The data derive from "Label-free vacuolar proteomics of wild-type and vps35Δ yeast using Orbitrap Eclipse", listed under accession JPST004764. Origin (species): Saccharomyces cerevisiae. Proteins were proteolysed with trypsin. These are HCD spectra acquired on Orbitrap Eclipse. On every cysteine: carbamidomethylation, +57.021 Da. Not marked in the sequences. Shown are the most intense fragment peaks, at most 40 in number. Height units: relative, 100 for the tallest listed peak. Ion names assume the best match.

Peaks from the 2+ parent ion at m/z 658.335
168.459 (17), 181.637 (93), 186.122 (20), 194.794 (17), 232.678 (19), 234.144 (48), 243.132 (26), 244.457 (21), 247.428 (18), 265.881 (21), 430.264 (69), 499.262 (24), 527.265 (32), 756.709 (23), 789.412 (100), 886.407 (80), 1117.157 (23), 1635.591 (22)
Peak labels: [(234.144, "y2"), (430.264, "y4"), (789.412, "y7"), (243.132, "b2"), (527.265, "b4"), (886.407, "b7"), (499.262, "a4")]
Possible sequences: {"LEFHPFDPVSK": "moderate"}